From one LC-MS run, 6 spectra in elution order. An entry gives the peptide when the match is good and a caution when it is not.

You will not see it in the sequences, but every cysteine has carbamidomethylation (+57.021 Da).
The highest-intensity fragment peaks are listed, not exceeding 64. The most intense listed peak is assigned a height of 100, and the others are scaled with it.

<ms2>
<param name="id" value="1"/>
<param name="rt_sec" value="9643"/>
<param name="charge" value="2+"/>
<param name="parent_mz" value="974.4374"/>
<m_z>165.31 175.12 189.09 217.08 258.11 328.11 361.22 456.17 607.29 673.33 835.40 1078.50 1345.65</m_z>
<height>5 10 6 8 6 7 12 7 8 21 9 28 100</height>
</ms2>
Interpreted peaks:
* 175.12 = y1+
* 361.22 = y3+
* 607.29 = y5+
* 835.40 = y7+
* 1078.50 = y9+
* 1345.65 = y12+
* 673.33 = y12++
* 217.08 = b2+
* 328.11 = b3-H2O+
* 456.17 = b5-H2O+
* 189.09 = a2+
* 258.11 = int. EGA
Candidates, best first:
#1 SEEGAEPGLGWIDMDSVR | 0.90
Modified residues: none
Calculated monoisotopic mass: 1946.8680 Da
Cleavages seen: 7 of 17

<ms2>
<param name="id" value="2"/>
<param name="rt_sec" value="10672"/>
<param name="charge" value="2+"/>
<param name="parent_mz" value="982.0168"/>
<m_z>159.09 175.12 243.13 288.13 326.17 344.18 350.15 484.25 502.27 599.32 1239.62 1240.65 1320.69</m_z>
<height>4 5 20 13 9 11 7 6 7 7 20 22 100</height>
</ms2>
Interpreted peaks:
* 175.12 = y1+
* 1320.69 = y13+
* 243.13 = b2+
* 344.18 = b3+
* 326.17 = b3-H2O+
* 288.13 = int. TW
* 484.25 = int. WIPS
* 159.09 = imm. W
Candidates, best first:
#1 LETWIPSTYGQLAGLASR | 0.60

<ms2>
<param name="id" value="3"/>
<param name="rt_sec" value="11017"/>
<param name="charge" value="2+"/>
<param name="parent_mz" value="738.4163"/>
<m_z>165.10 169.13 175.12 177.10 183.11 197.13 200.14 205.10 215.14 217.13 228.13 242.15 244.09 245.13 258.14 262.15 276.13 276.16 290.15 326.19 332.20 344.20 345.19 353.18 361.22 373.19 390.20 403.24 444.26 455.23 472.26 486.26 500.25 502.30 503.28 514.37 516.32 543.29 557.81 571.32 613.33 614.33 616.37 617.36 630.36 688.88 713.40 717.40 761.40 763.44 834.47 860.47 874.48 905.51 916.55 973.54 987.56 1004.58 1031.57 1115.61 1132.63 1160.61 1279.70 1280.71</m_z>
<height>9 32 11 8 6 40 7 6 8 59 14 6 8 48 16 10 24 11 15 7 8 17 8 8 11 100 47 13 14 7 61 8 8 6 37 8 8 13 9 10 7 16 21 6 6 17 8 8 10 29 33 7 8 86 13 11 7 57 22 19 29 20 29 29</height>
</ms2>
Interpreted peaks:
* 276.16 = y2+
* 390.20 = y3+
* 503.28 = y4+
* 616.37 = y5+
* 763.44 = y6+
* 834.47 = y7+
* 905.51 = y8+
* 1004.58 = y9+
* 1132.63 = y10+
* 1279.70 = y11+
* 688.88 = y12++
* 197.13 = b2+
* 344.20 = b3+
* 472.26 = b4+
* 571.32 = b5+
* 713.40 = b7+
* 860.47 = b8+
* 973.54 = b9+
* 258.14 = y2-H2O+
* 486.26 = y4-NH3+
* 1115.61 = y10-NH3+
* 557.81 = y10-H2O++
* 326.19 = b3-H2O+
* 455.23 = b4-NH3+
* 169.13 = a2+
* 200.14 = int. QV-CO
* 217.13 = int. PF-CO
* 228.13 = int. QV
* 242.15 = int. VAA
* 244.09 = int. NE
* 245.13 = int. PF
* 290.15 = int. AAF
* 332.20 = int. AFL
* 373.19 = int. PFQ
* 403.24 = int. AAFL
* 543.29 = int. PFQVA
* 614.33 = int. PFQVAA
* 1280.71 = y11+ isotope
Candidates, best first:
#1 VPFQVAAFLLNEK | 0.99
Modified residues: none
Calculated monoisotopic mass: 1474.8184 Da
Cleavages seen: 11 of 12
Likely co-fragmented peptide: GFIEDSSLDLLLR/2 at m/z 739.40, with y1+ 175.12, b2+ 205.10, y4+ 514.37, y8+ 916.55, y9+ 1031.57, y10+ 1160.61

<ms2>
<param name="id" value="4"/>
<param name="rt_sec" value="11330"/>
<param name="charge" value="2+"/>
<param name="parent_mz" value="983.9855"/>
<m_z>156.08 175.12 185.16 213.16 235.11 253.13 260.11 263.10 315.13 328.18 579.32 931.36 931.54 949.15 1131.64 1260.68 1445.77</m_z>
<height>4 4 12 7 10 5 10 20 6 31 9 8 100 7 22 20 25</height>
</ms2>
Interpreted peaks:
* 175.12 = y1+
* 579.32 = y5+
* 931.54 = y9+
* 1131.64 = y11+
* 1260.68 = y12+
* 1445.77 = y14+
* 263.10 = b2+
* 235.11 = a2+
* 260.11 = int. MQ
* 315.13 = int. GQE
Candidates, best first:
#1 DFMQGQESIPAAIAAYVR | 0.90
Modified residues: none
Calculated monoisotopic mass: 1965.9618 Da
Cleavages seen: 7 of 17

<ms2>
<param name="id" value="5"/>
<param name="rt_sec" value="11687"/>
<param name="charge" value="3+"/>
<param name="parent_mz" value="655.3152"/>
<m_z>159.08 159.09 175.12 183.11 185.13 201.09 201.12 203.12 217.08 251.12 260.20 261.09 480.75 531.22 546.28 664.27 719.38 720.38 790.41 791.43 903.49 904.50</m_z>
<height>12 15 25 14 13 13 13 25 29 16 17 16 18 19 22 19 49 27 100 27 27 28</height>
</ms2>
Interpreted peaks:
* 260.20 = y2+
* 719.38 = y6+
* 790.41 = y7+
* 903.49 = y8+
* 664.27 = b7+
* 251.12 = a2+
* 185.13 = int. LA
* 261.09 = int. ME
* 904.50 = y8+ isotope
Candidates, best first:
#1 FMGDAAAYAYLAMEQAIK | 0.90
Modified residues: none
Calculated monoisotopic mass: 1962.9220 Da
Cleavages seen: 5 of 17

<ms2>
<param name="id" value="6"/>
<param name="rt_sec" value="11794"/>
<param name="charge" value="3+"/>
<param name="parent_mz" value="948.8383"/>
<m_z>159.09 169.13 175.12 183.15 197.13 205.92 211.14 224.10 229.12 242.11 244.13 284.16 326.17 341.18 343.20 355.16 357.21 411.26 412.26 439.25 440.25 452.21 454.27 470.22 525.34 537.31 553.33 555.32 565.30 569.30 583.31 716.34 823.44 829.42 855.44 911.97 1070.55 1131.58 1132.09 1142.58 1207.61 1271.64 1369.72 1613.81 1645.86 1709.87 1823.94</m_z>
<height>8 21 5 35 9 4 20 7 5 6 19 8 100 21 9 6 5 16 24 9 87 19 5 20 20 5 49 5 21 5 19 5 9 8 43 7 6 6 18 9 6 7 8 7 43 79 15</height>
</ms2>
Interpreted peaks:
* 569.30 = y5+
* 716.34 = y6+
* 829.42 = y7+
* 1070.55 = y9+
* 1369.72 = y12+
* 1709.87 = y15+
* 855.44 = y15++
* 911.97 = y16++
* 1131.58 = y21++
* 242.11 = b3+
* 470.22 = b5+
* 583.31 = b6+
* 1645.86 = y15-CH4SO+
* 823.44 = y15-CH4SO++
* 224.10 = b3-H2O+
* 452.21 = b5-H2O+
* 565.30 = b6-H2O+
* 555.32 = a6+
* 244.13 = int. VSG
* 284.16 = int. PVS
* 326.17 = int. PID
* 341.18 = int. PVSG
* 343.20 = int. VSGV
* 357.21 = int. SGVI
* 439.25 = int. PIDL
* 440.25 = int. PVSGV
* 553.33 = int. PVSGVI
* 159.09 = imm. W
Candidates, best first:
#1 GSPIDLPVSGVIPGWVEALQLM[Oxidation]HVGEK | 0.90
Modified residues: oxidation on M22
Calculated monoisotopic mass: 2843.4892 Da
Cleavages seen: 10 of 26

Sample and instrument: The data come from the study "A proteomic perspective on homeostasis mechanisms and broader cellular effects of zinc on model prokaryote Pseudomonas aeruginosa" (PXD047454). Origin (species): Pseudomonas aeruginosa PAO1. The protein sample was treated with trypsin for digestion. MS used: Q Exactive.